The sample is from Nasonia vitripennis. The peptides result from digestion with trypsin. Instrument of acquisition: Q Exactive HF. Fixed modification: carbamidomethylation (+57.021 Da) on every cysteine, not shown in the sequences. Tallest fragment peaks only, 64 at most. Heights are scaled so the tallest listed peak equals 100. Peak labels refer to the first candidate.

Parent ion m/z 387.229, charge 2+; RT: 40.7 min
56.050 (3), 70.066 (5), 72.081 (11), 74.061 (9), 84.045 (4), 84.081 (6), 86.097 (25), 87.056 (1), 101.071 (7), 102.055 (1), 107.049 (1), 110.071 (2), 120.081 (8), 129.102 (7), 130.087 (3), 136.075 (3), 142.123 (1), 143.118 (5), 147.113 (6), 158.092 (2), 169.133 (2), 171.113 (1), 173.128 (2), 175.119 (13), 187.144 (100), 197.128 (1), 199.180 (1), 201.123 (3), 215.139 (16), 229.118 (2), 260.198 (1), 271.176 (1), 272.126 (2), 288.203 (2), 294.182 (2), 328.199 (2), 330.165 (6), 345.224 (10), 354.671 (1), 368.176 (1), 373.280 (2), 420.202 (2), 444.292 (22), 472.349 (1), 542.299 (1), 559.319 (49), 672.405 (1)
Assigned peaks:
- y1, 175.119
- y2, 288.203
- y3, 345.224
- y4, 444.292
- y5, 559.319
- y6, 672.405
- b2, 215.139
- b3, 330.165
- y1-NH3, 158.092
- y2-NH3, 271.176
- y3-NH3, 328.199
- b2-H2O, 197.128
- a1, 74.061
- a2, 187.144
- GL-CO internal, 143.118
- GL internal, 171.113
- LD-CO internal, 201.123
- LD internal, 229.118
- DVG internal, 272.126
- Imm-V, 72.081
- Imm-L/I, 86.097
Best match: TLDVGLR
Reliability: near certain
Lower-ranked matches: none found
Intensity explained: 79%
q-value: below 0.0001
Neutral mass: 772.443 Da
Stretches of unproven order: none